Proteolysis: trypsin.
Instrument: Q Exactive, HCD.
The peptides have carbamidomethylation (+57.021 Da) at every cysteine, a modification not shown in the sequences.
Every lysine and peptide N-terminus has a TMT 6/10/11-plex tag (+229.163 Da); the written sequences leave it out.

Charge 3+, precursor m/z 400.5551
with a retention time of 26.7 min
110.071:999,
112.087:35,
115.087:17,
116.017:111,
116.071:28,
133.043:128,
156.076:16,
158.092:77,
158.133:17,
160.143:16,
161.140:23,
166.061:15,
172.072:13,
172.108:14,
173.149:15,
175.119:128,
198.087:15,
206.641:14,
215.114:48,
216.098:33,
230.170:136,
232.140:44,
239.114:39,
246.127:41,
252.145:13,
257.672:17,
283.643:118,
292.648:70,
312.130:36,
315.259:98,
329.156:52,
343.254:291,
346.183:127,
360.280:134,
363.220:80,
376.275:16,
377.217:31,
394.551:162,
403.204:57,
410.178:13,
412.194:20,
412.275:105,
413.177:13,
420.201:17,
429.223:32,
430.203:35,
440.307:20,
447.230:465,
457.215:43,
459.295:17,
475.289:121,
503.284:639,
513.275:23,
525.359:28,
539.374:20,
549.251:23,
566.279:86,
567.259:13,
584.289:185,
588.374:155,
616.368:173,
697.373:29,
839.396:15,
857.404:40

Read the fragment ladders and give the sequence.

In neutral form, the 3+ precursor at m/z 400.5551 has a mass of 1198.643 Da.

From the C-terminus, the y series, with water plus one proton (19.018) as its origin:
y1 175.119: +156.101 = R
y2 232.140: +57.021 = G
y3 346.183: +114.043 = N
y4 447.230: +101.047 = T
y5 584.289: +137.059 = H
y6 697.373: +113.084 = L/I
y7 857.404: +160.031 = C(+57.02)
Remaining mass between the last y ion and MH+: 342.25 = L/I with the terminal +229.16

From a start of one proton (1.007), the b ions read from the N-terminal end:
b1 343.254: +342.247 = L/I with the terminal +229.16
b2 503.284: +160.030 = C(+57.02)
b3 616.368: +113.084 = L/I

ICIHTNGR is the matched peptide, and its calculated mass is 1198.644 Da. These steps cannot tell L from I.

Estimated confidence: near certain, 99%
Marked peaks: imm(H) = 110.071, b2 = 503.284, y4 = 447.230, b1 = 343.254, y5 = 584.289, b3 = 616.368, precursor-H2O 3+ = 394.551, a3 = 588.374, whole tag = 230.170, imm(C(cam)) = 133.043, y1 = 175.119, y3 = 346.183, a2 = 475.289, y5-H2O 2+ = 283.643, a1 = 315.259, y5-H2O = 566.279, y1-NH3 = 158.092, y5 2+ = 292.648, y3-NH3 = 329.156, y2-NH3 = 215.114, y2 = 232.140, y7 = 857.404, internal-HT = 239.114, imm(R-NH3) = 112.087, y4-NH3 = 430.203, internal-TN = 216.098, y4-H2O = 429.223, b4 2+ = 377.217, y6 = 697.373, b7 2+ = 513.275, y7-H2O 2+ = 420.201, internal-TN-H2O = 198.087, y7-H2O = 839.396, internal-HTNG = 410.178, y5-NH3 = 567.259, internal-NG = 172.072